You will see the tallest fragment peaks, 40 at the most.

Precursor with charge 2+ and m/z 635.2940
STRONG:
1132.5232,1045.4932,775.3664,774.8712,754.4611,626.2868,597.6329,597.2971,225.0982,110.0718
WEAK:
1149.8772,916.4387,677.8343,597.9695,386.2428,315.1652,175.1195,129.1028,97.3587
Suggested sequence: HSEAAGTQTPDR [90%]
Modified residues: none; Elemental formula: C50H80N18O21; Monoisotopic mass: 1268.5745 Da; Intensity explained: 64%; Bond coverage: 4 of 11; Organism: Pseudomonas putida; Observed mass: 1268.573 Da; Residues whose order the peaks leave open: A4-D11
Fragment assignments:
110.0718: imm H
175.1195: y1
225.0982: b2
626.2868: p-H2O²⁺
916.4387: y9
1045.4932: y10
1132.5232: y11

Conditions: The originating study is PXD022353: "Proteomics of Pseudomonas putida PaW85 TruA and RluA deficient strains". The sample comes from Pseudomonas putida KT2440. Sample conditions: strain: PaW85 (KT2440 isogenic); material: whole cells; genotype: rluA deletion; medium: M9 glucose + casamino acids; time: mid-log phase. Cleaved with trypsin. MS instrument: LTQ Orbitrap XL.